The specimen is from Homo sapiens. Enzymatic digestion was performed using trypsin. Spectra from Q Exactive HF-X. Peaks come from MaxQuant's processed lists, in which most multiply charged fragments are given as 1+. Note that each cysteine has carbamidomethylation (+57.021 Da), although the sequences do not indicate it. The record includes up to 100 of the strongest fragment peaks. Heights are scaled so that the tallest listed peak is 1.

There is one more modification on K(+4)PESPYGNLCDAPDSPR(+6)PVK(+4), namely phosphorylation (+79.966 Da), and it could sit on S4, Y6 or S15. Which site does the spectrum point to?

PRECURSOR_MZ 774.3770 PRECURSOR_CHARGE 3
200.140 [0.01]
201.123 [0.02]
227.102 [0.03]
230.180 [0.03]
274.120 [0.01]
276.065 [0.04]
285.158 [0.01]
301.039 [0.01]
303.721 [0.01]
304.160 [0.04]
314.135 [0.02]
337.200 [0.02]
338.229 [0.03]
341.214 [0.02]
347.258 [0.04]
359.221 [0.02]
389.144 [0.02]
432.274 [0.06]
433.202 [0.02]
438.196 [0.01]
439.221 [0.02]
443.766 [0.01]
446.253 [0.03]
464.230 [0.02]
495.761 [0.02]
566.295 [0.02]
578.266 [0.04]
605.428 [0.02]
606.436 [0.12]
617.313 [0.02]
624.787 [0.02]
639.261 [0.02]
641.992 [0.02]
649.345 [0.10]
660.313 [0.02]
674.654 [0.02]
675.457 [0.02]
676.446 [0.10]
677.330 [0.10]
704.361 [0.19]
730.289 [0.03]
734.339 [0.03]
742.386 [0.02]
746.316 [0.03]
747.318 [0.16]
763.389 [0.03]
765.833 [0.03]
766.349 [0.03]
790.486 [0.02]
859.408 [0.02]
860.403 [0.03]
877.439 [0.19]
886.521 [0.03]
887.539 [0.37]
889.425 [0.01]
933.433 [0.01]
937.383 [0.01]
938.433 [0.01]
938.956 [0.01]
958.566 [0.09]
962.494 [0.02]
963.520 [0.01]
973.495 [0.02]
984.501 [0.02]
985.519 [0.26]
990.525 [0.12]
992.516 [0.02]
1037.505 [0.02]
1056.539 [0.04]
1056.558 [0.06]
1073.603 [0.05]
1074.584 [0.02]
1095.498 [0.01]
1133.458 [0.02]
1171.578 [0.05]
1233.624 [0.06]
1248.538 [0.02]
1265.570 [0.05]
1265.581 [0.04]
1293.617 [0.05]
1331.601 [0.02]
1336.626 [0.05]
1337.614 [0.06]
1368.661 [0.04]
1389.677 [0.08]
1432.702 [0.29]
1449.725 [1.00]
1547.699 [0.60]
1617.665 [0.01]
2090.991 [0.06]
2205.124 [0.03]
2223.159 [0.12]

Answer: S15 (K(+4)PESPYGNLCDAPDS(ph)PR(+6)PVK(+4)). The fragment evidence, b8+ at 877.439, y8+ at 985.519 and b9+ at 990.525, agrees with S15 but not with Y6. S15 accounts for b8+ at 877.439, y8+ at 985.519 and b9+ at 990.525, which S4 cannot do.

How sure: high, 99%
Fragment ions: y3+ = 347.258 | y5+ = 606.436 | y5++ = 303.721 | y8+ = 985.519 | y9+ = 1056.539 | y10+ = 1171.578 | y11+ = 1331.601 | y16++ = 938.433 | b2+ = 230.180 | b3+ = 359.221 | b4+ = 446.253 | b7+ = 763.389 | b8+ = 877.439 | b8++ = 439.221 | b9+ = 990.525 | b9++ = 495.761 | b11+ = 1265.581 | b12+ = 1336.626 | y6-H3PO4+ = 675.457 | y6-H3PO4++ = 338.229 | y7-H3PO4+ = 790.486 | y8-H3PO4+ = 887.539 | y9-H3PO4+ = 958.566 | y10-H3PO4+ = 1073.603 | y11-H3PO4+ = 1233.624 | y11-H3PO4++ = 617.313 | y19-H3PO4+ = 2090.991 | b3-H2O+ = 341.214 | b8-H2O+ = 859.408 | b8-NH3+ = 860.403 | b9-NH3+ = 973.495 | b11-NH3+ = 1248.538 | b11-NH3++ = 624.787 | b14-H2O++ = 765.833 | b14-NH3++ = 766.349 | b17-H3PO4++ = 938.956 | internal GNL = 285.158 | internal PES = 314.135 | internal PDS(ph)PR(+6) = 639.261